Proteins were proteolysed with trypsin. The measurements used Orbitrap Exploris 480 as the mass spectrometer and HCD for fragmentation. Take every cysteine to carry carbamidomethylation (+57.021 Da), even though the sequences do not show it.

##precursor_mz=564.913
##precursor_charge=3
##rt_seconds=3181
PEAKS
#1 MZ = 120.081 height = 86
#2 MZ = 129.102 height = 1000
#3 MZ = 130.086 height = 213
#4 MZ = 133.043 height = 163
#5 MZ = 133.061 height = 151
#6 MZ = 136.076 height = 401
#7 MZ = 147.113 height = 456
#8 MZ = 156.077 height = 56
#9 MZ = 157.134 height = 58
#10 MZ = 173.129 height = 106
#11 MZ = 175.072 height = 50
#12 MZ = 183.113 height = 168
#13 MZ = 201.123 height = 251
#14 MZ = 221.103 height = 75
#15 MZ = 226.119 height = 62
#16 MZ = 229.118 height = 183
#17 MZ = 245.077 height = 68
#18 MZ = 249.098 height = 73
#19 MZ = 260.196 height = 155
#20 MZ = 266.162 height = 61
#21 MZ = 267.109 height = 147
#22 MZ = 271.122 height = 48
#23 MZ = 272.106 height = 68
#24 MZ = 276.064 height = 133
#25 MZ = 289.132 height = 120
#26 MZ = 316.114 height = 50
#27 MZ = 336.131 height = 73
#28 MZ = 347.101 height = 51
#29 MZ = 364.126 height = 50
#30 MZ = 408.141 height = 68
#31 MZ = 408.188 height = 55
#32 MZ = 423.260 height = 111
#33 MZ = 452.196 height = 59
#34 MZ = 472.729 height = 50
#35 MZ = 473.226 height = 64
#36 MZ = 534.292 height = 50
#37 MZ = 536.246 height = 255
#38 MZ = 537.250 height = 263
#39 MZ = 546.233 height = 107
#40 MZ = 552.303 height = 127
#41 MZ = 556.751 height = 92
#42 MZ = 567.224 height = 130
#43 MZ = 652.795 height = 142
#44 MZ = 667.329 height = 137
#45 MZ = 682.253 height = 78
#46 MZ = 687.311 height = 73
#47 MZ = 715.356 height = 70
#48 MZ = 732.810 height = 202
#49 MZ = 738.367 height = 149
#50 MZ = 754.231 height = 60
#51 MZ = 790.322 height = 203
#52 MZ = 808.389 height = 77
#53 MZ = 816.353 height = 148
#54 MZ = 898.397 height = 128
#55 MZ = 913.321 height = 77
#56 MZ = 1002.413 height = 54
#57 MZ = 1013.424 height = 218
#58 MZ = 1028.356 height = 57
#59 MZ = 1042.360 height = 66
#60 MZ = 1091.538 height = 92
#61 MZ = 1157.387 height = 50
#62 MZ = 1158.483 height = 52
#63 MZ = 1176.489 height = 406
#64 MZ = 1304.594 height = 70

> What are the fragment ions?
129.102 -> y1-H2O, 147.113 -> y1, 1176.489 -> y9, 136.076 -> immonium Y, 201.123 -> a2, 1013.424 -> y8, 130.086 -> y1-NH3, 790.322 -> y12^2, 732.810 -> y11^2, 229.118 -> b2, 133.043 -> immonium C(cam), 260.196 -> y2, 738.367 -> y6, 652.795 -> y10^2, 667.329 -> y5, 276.064 -> internal DC, 567.224 -> internal DCKY, 898.397 -> y7, 552.303 -> y4, 289.132 -> internal CK, 423.260 -> y3, 245.077 -> internal DE, 408.141 -> internal DEY, 452.196 -> internal CKY, 1158.483 -> y9-H2O, 347.101 -> internal DCA, 316.114 -> internal ADE, 534.292 -> y4-H2O

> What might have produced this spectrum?
LDCKYDCADEYIK 99%

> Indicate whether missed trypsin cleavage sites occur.
1; cleavage was missed after K4.